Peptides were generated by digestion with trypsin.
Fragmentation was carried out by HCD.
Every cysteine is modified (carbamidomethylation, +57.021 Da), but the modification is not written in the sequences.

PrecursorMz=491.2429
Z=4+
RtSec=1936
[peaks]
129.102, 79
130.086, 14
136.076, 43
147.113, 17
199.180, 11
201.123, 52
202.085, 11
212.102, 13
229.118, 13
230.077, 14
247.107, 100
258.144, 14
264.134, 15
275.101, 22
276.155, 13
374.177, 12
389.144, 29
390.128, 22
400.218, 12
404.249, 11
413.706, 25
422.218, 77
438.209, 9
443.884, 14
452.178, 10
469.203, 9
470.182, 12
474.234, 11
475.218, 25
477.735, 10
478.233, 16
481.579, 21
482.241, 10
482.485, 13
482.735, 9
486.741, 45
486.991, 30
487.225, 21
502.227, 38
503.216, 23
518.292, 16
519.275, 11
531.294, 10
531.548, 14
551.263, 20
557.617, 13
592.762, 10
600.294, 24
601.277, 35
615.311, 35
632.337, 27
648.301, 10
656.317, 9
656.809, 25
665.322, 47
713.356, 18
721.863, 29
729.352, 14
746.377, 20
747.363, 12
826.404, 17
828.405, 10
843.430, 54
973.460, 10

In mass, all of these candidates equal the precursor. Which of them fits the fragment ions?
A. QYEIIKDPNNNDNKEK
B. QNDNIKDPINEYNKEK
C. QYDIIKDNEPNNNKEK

Answer: C
In terms of matched b and y ions, the counts are 7 for A, 6 for B and 16 for C.

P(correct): 0.99
Identified fragments:
- y1-H2O, 129.102
- y1-NH3, 130.086
- imm. Y, 136.076
- y1, 147.113
- DI-CO internal, 201.123
- PN internal, 212.102
- DI internal, 229.118
- DN internal, 230.077
- y2-H2O, 258.144
- a2, 264.134
- b2-NH3, 275.101
- y2, 276.155
- b3-H2O, 389.144
- b3-NH3, 390.128
- y3, 404.249
- y7-NH3 2+, 413.706
- y7 2+, 422.218
- y11 3+, 443.884
- y8-H2O 2+, 477.735
- y12 3+, 481.579
- y8 2+, 486.741
- precursor-NH3 4+, 486.991
- b4-H2O, 502.227
- b4-NH3, 503.216
- y4, 518.292
- y13 3+, 519.275
- b9-H2O 2+, 551.263
- y14 3+, 557.617
- y10-NH3 2+, 592.762
- y10 2+, 601.277
- b5-H2O, 615.311
- y5, 632.337
- y11-H2O 2+, 656.317
- b11-H2O 2+, 656.809
- y11 2+, 665.322
- y12-NH3 2+, 713.356
- y12 2+, 721.863
- y6-NH3, 729.352
- y6, 746.377
- y7-NH3, 826.404
- y7, 843.430
- b8-NH3, 973.460